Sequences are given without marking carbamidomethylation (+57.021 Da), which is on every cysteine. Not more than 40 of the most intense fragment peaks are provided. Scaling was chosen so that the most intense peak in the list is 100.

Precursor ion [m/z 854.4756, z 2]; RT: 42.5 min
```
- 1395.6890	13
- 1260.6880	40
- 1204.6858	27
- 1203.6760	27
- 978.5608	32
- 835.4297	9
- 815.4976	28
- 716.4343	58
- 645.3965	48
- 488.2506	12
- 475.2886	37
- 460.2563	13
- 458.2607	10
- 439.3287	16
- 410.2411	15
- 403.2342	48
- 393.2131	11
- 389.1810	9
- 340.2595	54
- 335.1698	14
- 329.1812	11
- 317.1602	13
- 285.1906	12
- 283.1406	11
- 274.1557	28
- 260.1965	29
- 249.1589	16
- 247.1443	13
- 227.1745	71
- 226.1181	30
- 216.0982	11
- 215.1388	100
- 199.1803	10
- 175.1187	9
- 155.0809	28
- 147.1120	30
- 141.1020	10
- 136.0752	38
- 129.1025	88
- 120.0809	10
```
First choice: [Carbamyl]-KYLGPQYVAGITNLK
Certainty: 0.99
PTMs: carbamylation on the N-terminus
Elemental formula: C79H126N20O22
Monoisotopic mass: 1706.9356 Da
Precursor error: +0.6 ppm
Bond coverage: 10 of 14
Protein match: Lactotransferrin (LTF, P02788)
Protein's organism: Homo sapiens
Assignments:
```
- 1395.6890	13 ?
- 1260.6880	40 y_12
- 1204.6858	27 y_11 M+1
- 1203.6760	27 y_11
- 978.5608	32 y_9
- 835.4297	9 ?
- 815.4976	28 y_8
- 716.4343	58 y_7
- 645.3965	48 y_6
- 488.2506	12 b_4-NH3
- 475.2886	37 y_4
- 460.2563	13 ?
- 458.2607	10 y_4-NH3
- 439.3287	16 ?
- 410.2411	15 ?
- 403.2342	48 ?
- 393.2131	11 ?
- 389.1810	9 internal-PQY
- 340.2595	54 ?
- 335.1698	14 b_2
- 329.1812	11 internal-ITN
- 317.1602	13 b_2-H2O
- 285.1906	12 ?
- 283.1406	11 internal-GPQ
- 274.1557	28 ?
- 260.1965	29 y_2
- 249.1589	16 ?
- 247.1443	13 ?
- 227.1745	71 ?
- 226.1181	30 ?
- 216.0982	11 ?
- 215.1388	100 ?
- 199.1803	10 ?
- 175.1187	9 ?
- 155.0809	28 ?
- 147.1120	30 y_1
- 141.1020	10 ?
- 136.0752	38 immonium Y
- 129.1025	88 y_1-H2O
- 120.0809	10 ?
```

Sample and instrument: The sample was prepared from Homo sapiens. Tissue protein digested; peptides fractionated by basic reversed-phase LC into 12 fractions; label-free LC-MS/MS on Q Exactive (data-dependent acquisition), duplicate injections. The sample: material: lung tissue; clinical group: lung squamous cell carcinoma tumor; method: label-free LC-MS/MS, Q Exactive, basic reversed-phase fractionation; fraction: bRPLC fraction 01. Tandem mass spectra were obtained by HCD.